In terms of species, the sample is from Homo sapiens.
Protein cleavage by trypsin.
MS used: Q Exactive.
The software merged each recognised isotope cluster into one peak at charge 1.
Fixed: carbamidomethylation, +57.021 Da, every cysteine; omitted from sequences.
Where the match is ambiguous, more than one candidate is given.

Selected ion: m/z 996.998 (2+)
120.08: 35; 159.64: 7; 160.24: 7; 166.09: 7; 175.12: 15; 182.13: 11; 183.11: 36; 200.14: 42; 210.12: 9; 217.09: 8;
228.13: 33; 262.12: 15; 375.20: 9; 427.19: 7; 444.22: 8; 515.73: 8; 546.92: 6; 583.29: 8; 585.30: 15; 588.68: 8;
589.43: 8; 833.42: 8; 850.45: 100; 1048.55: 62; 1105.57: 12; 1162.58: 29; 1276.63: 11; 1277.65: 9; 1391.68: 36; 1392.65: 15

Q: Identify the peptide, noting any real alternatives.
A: QVFNLDNGGPTPGLNFFR
Conf.: 0.99
Competing matches: none found

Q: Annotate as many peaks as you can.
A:
850.45	y7+
1048.55	y9+
200.14	a2+
1391.68	y13+
120.08	immonium F
228.13	b2+
1162.58	y11+
262.12	internal FN
175.12	y1+
585.30	b5-NH3+
1105.57	y10+
1276.63	y12+
375.20	b3+
210.12	b2-H2O+
833.42	y7-NH3+
583.29	y4+

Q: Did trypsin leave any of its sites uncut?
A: Missed cleavages: none.

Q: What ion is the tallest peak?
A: At m/z 850.45: y7+, corresponding to the last 7 residues (PGLNFFR), charge 1+.

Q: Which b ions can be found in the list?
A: b2 and b3.

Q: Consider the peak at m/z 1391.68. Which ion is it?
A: m/z 1391.68 represents y13+, namely the last 13 residues (DNGGPTPGLNFFR), charge 1+.